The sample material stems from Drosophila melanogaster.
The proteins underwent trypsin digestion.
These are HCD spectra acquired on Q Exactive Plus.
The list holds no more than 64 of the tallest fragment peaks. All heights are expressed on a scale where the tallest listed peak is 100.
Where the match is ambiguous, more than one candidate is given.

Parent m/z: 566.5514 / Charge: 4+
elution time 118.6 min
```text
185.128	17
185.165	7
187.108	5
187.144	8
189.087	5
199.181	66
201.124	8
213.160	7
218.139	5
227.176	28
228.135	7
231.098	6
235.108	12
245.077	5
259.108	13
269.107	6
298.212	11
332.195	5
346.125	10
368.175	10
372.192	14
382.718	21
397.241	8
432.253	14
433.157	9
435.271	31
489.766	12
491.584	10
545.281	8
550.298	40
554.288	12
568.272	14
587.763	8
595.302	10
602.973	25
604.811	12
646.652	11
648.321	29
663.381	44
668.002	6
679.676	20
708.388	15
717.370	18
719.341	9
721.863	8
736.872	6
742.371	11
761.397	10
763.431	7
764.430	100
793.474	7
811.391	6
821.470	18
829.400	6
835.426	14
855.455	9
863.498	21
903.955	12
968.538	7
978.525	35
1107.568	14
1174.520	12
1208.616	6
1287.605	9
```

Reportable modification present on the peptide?
Affirmative: a heavy SILAC label on R20.

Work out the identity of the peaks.
185.128 = y_1, 298.212 = y_2, 435.271 = y_3, 218.139 = y_3^2, 550.298 = y_4, 663.381 = y_5, 332.195 = y_5^2, 764.430 = y_6, 382.718 = y_6^2, 863.498 = y_7, 432.253 = y_7^2, 978.525 = y_8, 489.766 = y_8^2, 1107.568 = y_9, 554.288 = y_9^2, 1208.616 = y_10, 604.811 = y_10^2, 648.321 = y_11^2, 721.863 = y_12^2, 835.426 = y_15^2, 903.955 = y_16^2, 602.973 = y_16^3, 646.652 = y_17^3, 679.676 = y_18^3, 717.370 = y_19^3, 227.176 = b_2, 708.388 = b_7, 821.470 = b_8, 968.538 = b_9, 545.281 = y_9-18^2, 199.181 = a_2, 793.474 = a_8, 185.165 = internal-LV-28, 189.087 = internal-ST, 201.124 = internal-VT, 213.160 = internal-LV, 228.135 = internal-GGL, 231.098 = internal-TE, 235.108 = internal-FS, 245.077 = internal-ED, 269.107 = internal-MH, 346.125 = internal-TED, 368.175 = internal-VMH, 433.157 = internal-STED

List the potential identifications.
ILVMHGGLFSTEDVTLDHIR(+10)
ID confidence: very high, 99%

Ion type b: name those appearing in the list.
b2, b7, b8 and b9.

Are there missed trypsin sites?
No, none.